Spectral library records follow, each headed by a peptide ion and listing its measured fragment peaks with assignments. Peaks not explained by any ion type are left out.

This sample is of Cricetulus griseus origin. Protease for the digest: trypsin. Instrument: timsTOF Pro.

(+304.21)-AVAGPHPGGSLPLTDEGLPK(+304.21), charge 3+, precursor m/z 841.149
110.073 7 immonium H
419.247 4 b6^2+
475.327 3 b2
548.372 33 y2
603.379 6 b4
637.374 4 y9^2+
718.469 4 y4
728.417 2 y11-H2O^2+
780.454 2 b14^2+
809.498 5 a6
829.499 4 y5-H2O
837.491 20 b6
837.962 3 b15^2+
847.515 4 y5
962.548 3 y6
1048.578 4 b9
1063.600 3 y7
1117.602 5 b10-H2O
1135.614 7 b10
1220.699 10 a11
1230.676 9 b11-H2O
1248.694 27 b11
1273.725 4 y9
1430.844 2 a13
1458.819 5 b13
1541.874 3 b14-H2O
1684.945 9 y14
1803.955 6 b16
1860.970 15 b17
1946.078 6 a18
1974.067 11 b18
2521.422 100 precursor
Confidence: high